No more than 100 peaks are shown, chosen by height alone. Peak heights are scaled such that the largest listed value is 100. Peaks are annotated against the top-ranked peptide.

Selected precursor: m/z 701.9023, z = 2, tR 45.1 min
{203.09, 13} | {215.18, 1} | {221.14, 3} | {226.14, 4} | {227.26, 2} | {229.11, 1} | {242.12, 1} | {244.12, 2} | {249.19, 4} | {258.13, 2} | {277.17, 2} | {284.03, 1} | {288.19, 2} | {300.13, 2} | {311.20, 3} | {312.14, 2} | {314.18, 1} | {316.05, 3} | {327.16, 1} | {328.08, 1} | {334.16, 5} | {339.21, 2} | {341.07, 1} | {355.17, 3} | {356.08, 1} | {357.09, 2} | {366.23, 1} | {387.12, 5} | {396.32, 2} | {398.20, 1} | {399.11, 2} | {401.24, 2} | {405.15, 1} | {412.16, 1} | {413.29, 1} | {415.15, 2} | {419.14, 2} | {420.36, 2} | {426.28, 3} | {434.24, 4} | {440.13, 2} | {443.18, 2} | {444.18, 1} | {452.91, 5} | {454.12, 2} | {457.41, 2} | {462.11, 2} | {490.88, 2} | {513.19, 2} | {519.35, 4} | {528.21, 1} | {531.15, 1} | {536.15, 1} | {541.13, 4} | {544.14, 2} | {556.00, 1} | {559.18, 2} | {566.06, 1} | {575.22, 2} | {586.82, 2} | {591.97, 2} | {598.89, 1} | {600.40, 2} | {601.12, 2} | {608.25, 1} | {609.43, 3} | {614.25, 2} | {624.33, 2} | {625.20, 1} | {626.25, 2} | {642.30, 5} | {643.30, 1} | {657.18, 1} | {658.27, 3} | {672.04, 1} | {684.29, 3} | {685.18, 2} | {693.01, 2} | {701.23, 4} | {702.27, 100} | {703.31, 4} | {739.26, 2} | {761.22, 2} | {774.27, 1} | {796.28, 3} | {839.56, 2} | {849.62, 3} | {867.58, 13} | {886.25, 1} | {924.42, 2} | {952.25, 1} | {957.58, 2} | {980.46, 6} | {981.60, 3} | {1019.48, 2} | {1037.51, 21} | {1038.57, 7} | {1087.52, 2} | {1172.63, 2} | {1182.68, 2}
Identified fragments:
ion	m/z
y2 +LA	203.09
y3 +Y	366.23
y5 +IG	536.15
y8 +PGA	761.22
b2 +KI	242.12
b3 +I	355.17
b4 +A	426.28
b5 +D	541.13
b6 +T	642.30
b7 +P	739.26
b8 +G	796.28
b9 +A	867.58
b10 +I	980.46
b10(2+)	490.88
b11 +G	1037.51
y4-H2O	405.15
b6-H2O	624.33
b11-H2O	1019.48
b12-H2O	1182.68
a3	327.16
a4	398.20
a5	513.19
a6	614.25
a12	1172.63
prec-H2O(2+)	693.01
b6 isotope	643.30
b10 isotope	981.60
b11 isotope	1038.57
Sequences that fit: {"KIIADTPGAIGYLA": "secure, 99%"}
Modified residues: none; Error: +2.3 ppm; Matched intensity: 31%; Cleavages seen: 11 of 13; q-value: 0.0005; From protein: Phosphate-binding protein PstS (pstS, P46338); Position in protein: 201-214; Measured neutral mass: 1401.790 Da; Peptide ends: one end was not made by the enzyme

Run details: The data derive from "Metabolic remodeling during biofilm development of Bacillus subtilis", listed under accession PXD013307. The specimen is from Bacillus subtilis subsp. subtilis NCIB 3610 = ATCC 6051 = DSM 10. Sample conditions: strain: NCIB 3610; material: pellicle biofilm cells; time: 32 h. Protease used: trypsin. The peptide ions were fragmented by HCD. Expect fragment mass errors of up to 0.5 m/z.